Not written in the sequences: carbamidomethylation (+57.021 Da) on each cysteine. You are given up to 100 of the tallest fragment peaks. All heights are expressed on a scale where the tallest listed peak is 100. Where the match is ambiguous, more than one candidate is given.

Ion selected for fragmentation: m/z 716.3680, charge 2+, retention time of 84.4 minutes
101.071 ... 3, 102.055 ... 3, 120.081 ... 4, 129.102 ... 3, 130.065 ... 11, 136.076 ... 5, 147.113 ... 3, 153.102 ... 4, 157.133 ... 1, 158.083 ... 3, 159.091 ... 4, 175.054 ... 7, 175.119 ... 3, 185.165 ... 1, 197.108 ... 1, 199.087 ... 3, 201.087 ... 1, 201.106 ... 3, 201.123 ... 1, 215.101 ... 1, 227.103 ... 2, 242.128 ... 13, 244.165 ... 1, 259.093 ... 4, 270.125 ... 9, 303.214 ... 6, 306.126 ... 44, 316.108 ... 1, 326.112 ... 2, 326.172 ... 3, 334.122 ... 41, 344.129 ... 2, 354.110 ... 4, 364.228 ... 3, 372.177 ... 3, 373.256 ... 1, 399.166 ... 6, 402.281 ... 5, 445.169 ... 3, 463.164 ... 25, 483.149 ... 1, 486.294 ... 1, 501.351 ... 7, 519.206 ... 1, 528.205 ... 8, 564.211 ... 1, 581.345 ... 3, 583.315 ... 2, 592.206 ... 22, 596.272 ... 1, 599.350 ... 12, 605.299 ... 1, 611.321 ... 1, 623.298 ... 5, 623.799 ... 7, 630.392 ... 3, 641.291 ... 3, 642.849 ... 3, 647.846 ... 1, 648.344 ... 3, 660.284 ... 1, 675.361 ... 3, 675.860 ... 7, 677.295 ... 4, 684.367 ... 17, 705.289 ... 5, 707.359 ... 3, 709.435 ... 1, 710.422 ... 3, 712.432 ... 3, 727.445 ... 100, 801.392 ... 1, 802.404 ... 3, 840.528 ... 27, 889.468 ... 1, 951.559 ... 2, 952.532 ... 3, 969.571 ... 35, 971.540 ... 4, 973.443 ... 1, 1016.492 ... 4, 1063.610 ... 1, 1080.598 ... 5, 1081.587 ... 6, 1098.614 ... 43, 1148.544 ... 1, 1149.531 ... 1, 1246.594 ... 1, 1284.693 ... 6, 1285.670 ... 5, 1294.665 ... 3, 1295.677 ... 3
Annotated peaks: 147.113 is y1 +K, 303.214 is y2 +R, 402.281 is y3 +V, 501.351 is y4 +V, 630.392 is y5 +E, 727.445 is y6 +P, 364.228 is y6(2+), 840.528 is y7 +L, 969.571 is y8 +E, 1098.614 is y9 +E, 1284.693 is y10 +W, 642.849 is y10(2+), 334.122 is b2 +M(ox)W, 463.164 is b3 +E, 592.206 is b4 +E, 705.289 is b5 +L, 129.102 is y1-H2O, 709.435 is y6-H2O, 710.422 is y6-NH3, 951.559 is y8-H2O, 1080.598 is y9-H2O, 1081.587 is y9-NH3, 270.125 is b2-CH4SO, 316.108 is b2-H2O, 399.166 is b3-CH4SO, 528.205 is b4-CH4SO, 641.291 is b5-CH4SO, 306.126 is a2, 564.211 is a4, 677.295 is a5, 684.367 is precursor-CH4SO(2+), 707.359 is precursor-H2O(2+), 227.103 is internal PE, 259.093 is internal EE, 326.172 is internal PEV, 372.177 is internal EEL, 445.169 is internal WEE, 102.055 is immonium E, 159.091 is immonium W
Peptide candidates:
#1 M(ox)WEELPEVVRK, 99%
PTMs: oxidation on M1
Calculated monoisotopic mass: 1430.7228 Da
Bonds covered: 10 of 10
Taxon: Homo sapiens
Measured neutral mass: 1430.721 Da
Order not shown by the fragments: none

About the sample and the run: In terms of species, the sample is from Homo sapiens. Experimental condition: method: Q Exactive, LC-MS/MS. Digestion enzyme: trypsin. MS/MS fragmentation: HCD.